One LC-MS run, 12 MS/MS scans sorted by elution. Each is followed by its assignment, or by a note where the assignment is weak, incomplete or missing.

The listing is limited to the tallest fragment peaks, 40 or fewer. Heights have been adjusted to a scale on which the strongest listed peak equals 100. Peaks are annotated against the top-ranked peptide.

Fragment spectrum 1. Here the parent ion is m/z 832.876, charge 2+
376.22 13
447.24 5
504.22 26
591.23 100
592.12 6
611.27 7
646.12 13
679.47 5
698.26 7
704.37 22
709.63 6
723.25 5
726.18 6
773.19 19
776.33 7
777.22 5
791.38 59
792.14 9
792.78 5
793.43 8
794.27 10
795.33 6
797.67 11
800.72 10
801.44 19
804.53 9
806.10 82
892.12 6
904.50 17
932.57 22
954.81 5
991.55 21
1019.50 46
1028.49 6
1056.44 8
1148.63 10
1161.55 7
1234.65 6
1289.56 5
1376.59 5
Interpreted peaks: 591.23 is y6; 791.38 is y8; 1019.50 is y10; 504.22 is y5; 704.37 is y7; 904.50 is y9; 646.12 is b6; 376.22 is y3; 1148.63 is y11; 1056.44 is b10-H2O; 1161.55 is b11; 776.33 is y15 2+; 592.12 is y6 isotope; 447.24 is y4; 1289.56 is b13; 1376.59 is y13
Potential peptides:
  NSSNNEN[+0.9840]LSISGANSR	firm
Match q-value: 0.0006

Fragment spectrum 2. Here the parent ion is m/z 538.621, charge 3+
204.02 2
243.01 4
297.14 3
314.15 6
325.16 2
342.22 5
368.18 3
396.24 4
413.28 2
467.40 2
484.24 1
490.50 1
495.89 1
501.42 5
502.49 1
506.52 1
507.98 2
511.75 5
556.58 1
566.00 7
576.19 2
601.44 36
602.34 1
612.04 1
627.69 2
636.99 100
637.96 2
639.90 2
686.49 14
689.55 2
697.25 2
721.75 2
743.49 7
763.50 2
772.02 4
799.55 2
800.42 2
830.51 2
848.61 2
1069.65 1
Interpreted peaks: 636.99 is y13 2+; 601.44 is y12 2+; 686.49 is y14 2+; 566.00 is y11 2+; 314.15 is a4; 501.42 is y10 2+; 342.22 is b4; 243.01 is b3; 772.02 is y16 2+; 396.24 is b5-NH3; 413.28 is b5
Potential peptides:
  AGNVAAEGAIAIKD[+14.0157]DGK	speculative
  AGNVAAEGAIAIKDD[+14.0157]GK	speculative
  AGNVAAEGAIAIK[+14.0157]DDGK	speculative

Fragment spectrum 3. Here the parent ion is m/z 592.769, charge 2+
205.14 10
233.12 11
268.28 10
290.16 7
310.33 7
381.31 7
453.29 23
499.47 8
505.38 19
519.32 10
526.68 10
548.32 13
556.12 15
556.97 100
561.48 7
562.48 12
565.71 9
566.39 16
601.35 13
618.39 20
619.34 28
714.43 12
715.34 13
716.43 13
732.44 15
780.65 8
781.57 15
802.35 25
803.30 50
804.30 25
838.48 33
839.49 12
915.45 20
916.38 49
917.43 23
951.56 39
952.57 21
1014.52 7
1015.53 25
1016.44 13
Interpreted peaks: 619.34 is y5; 453.29 is b3; 505.38 is y4; 566.39 is b4; 732.44 is y6; 781.57 is b6; 548.32 is b4-H2O; 601.35 is y5-H2O; 714.43 is y6-H2O; 290.16 is b2; 310.33 is y5 2+
Potential peptides:
  [+27.9949]-NFYINTDNR	good
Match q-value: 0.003

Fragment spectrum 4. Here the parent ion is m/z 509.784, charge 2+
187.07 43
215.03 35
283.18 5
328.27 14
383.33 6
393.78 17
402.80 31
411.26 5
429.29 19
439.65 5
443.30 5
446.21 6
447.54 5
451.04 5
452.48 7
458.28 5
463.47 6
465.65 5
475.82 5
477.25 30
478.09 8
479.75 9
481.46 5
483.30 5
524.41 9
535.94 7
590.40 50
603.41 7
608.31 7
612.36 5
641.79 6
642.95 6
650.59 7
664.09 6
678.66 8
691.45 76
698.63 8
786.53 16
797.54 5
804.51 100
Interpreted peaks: 804.51 is y7; 691.45 is y6; 590.40 is y5; 187.07 is a2; 215.03 is b2; 402.80 is y7 2+; 477.25 is y4; 429.29 is b4; 393.78 is y7-H2O 2+; 786.53 is y7-H2O; 328.27 is b3; 524.41 is b5-H2O; 478.09 is y4 isotope; 452.48 is y8 2+; 411.26 is b4-H2O; 797.54 is b7-H2O
Potential peptides:
  N[+0.9840]VLTIC[+57.0215]LGK	firm
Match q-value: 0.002

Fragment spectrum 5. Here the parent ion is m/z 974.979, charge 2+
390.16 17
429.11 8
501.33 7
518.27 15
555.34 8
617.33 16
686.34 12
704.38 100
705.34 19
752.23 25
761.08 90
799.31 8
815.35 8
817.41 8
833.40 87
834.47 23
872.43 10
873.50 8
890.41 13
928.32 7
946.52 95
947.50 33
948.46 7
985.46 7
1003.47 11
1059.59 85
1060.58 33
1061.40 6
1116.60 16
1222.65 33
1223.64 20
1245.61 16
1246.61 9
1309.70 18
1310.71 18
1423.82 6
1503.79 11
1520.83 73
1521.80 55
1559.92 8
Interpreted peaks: 704.38 is y7; 946.52 is y9; 761.08 is y14 2+; 833.40 is y8; 1059.59 is y10; 1520.83 is y14; 1521.80 is y14 isotope; 947.50 is y9 isotope; 1060.58 is y10 isotope; 1222.65 is y11; 834.47 is y8 isotope; 1223.64 is y11 isotope; 705.34 is y7 isotope; 1309.70 is y12; 1310.71 is y12 isotope; 390.16 is y4; 617.33 is y6; 1245.61 is b11; 1116.60 is b10; 518.27 is y5; 890.41 is b8; 686.34 is y7-H2O; 1003.47 is b9; 1503.79 is y14-NH3; 872.43 is b8-H2O; 1246.61 is b11 isotope; 429.11 is b4; 815.35 is y8-H2O; 1559.92 is b14; 501.33 is y5-NH3; 985.46 is b9-H2O; 1423.82 is y13
Potential peptides:
  LADQ[+0.9840]PNSYLLESVQGGEK	fair
  LADQPN[+0.9840]SYLLESVQGGEK	speculative

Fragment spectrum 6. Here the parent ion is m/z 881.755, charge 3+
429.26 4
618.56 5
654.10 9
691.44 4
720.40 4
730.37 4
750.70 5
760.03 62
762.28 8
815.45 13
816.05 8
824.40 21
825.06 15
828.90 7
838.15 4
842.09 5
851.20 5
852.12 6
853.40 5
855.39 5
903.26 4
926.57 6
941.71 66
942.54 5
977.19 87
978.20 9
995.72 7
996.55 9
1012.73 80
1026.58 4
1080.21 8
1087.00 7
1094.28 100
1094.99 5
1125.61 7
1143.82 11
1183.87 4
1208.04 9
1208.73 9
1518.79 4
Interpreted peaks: none
Potential peptides: none found

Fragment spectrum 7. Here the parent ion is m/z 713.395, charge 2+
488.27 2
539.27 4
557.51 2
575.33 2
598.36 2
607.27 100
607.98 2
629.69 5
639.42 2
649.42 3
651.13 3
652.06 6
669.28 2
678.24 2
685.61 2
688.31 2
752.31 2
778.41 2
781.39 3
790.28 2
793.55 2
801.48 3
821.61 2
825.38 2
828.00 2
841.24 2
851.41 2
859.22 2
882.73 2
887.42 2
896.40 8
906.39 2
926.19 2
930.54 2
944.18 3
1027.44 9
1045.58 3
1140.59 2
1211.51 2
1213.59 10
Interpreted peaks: 607.27 is y11 2+ or b6-H2O; 1213.59 is y11; 801.48 is y7; 575.33 is y5; 930.54 is y8
Potential peptides:
  IVPS[+27.9949]AELLDEALK	tentative

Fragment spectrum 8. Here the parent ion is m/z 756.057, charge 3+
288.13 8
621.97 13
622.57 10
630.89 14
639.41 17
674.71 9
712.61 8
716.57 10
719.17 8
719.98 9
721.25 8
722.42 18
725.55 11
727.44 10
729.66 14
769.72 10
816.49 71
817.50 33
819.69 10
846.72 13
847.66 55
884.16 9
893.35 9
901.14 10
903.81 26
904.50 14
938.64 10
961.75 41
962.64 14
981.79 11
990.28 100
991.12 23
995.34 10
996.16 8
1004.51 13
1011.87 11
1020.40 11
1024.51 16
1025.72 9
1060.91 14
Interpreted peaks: 990.28 is y19 2+; 816.49 is y7; 847.66 is y16 2+; 961.75 is y18 2+; 817.50 is y7 isotope; 1024.51 is b10; 621.97 is y11 2+; 769.72 is y14 2+; 719.17 is y13 2+; 288.13 is b2
Potential peptides:
  TWGDLGVTGDLANKPVQLFGR with a sodium ion in place of a proton (+21.982 Da) (unlocalised)	tentative

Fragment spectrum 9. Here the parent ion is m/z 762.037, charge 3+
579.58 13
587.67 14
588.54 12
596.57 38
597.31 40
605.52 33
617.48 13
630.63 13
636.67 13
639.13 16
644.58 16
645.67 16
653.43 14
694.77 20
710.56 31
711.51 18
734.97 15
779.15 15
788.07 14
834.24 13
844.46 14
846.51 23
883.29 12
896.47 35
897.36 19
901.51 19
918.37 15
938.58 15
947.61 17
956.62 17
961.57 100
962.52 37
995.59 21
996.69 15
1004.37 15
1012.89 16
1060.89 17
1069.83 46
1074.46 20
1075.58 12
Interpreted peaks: 961.57 is b17 2+; 597.31 is y5; 896.47 is y8; 710.56 is y6; 995.59 is y9; 901.51 is b8; 897.36 is y8 isotope; 711.51 is y6 isotope; 645.67 is b11 2+; 996.69 is y9 isotope; 844.46 is b15 2+; 788.07 is b14 2+
Potential peptides:
  DNPIQHLT[-18.0106]MEQVDAIFSSTR	speculative
  D[-18.0106]NPIQHLTMEQVDAIFSSTR	speculative
  DNPIQHLTME[-18.0106]QVDAIFSSTR	speculative

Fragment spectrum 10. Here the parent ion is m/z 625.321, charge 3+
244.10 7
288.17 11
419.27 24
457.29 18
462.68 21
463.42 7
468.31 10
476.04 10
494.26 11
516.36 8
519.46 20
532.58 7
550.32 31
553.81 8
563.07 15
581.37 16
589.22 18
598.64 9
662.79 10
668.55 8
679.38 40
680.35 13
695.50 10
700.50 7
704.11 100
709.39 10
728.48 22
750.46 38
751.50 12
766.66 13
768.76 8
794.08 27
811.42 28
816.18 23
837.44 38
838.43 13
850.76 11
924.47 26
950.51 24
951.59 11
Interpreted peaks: none
Potential peptides: none found

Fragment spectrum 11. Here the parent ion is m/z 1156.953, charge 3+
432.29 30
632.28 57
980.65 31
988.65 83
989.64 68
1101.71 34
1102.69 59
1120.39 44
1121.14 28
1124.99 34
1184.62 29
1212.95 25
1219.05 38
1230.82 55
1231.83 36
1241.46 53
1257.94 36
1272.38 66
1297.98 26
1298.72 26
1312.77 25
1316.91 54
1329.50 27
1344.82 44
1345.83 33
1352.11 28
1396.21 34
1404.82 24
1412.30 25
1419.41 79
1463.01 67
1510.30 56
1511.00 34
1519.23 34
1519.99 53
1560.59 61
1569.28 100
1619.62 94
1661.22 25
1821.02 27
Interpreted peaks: 1569.28 is b29 2+; 1619.62 is b30 2+; 988.65 is y9; 1419.41 is b26 2+; 1463.01 is b27 2+; 632.28 is y6; 1230.82 is y23 2+; 1241.46 is b23 2+; 1344.82 is y13; 1519.23 is b28 2+; 1101.71 is y10; 1345.83 is y13 isotope; 432.29 is y4; 1184.62 is b22 2+; 1297.98 is b24 2+
Potential peptides:
  EMLPVVN[+0.9840]KPLIQYGVEEALDAGLNEISIVTGR	tentative
  EMLPVVNKPLIQ[+0.9840]YGVEEALDAGLNEISIVTGR	speculative
  EMLPVVNKPLIQYGVEEALDAGLN[+0.9840]EISIVTGR	speculative

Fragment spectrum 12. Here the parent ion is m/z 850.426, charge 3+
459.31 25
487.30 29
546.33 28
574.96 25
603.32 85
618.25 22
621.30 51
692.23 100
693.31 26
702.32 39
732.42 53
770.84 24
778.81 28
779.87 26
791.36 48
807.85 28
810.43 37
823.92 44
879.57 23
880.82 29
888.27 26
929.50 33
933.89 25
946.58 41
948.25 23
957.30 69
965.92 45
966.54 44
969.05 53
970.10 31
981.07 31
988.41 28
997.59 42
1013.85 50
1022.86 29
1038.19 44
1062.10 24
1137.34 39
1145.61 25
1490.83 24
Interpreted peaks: 603.32 is y6; 732.42 is y7; 946.58 is y9; 702.32 is b6; 1137.34 is y21 2+; 929.50 is y9-NH3; 981.07 is y18 2+; 546.33 is y5; 459.31 is y4; 1145.61 is a10; 1490.83 is b13
Potential peptides:
  QFSDQ[-17.0265]IEQDVFAVLTLEGSVNAR	speculative
  Q[-17.0265]FSDQIEQDVFAVLTLEGSVNAR	speculative
  QFSDQIEQ[-17.0265]DVFAVLTLEGSVNAR	speculative

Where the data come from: The protein sample was treated with trypsin for digestion. Expect fragment mass errors of up to 0.5 m/z.